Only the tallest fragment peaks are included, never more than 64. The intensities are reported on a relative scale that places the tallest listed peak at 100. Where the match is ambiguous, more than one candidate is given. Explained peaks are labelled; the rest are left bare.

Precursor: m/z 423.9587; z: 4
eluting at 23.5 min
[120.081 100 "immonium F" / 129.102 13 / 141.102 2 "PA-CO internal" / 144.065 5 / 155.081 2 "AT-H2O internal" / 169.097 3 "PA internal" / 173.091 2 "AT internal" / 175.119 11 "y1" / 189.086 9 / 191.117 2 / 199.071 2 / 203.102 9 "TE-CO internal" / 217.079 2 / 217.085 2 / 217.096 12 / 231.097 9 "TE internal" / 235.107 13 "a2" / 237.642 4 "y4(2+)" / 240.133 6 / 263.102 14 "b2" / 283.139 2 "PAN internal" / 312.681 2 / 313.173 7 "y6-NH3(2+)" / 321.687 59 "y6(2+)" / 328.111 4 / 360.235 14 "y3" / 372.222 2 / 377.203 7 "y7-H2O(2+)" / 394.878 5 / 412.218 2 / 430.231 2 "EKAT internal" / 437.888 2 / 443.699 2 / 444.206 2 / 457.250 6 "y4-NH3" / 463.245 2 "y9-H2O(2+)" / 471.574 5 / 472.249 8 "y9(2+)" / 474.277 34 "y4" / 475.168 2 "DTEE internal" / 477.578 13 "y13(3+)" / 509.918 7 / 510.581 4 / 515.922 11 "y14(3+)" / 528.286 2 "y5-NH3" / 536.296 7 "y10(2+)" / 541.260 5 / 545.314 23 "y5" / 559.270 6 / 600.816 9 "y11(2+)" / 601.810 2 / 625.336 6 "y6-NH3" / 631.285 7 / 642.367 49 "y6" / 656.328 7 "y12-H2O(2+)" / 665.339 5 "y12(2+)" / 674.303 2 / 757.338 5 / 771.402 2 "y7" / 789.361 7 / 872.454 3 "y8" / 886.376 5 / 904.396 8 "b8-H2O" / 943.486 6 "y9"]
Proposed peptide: FDTEEKATEPANGKR (high, 99%)
Modifications: none; Error: -3.4 ppm; From protein: Putative ankyrin repeat domain-containing protein 26-like protein (ANKRD26P1, Q6NSI1); Residues: 287-301

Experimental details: Sample organism: Homo sapiens. Fragmentation method: HCD.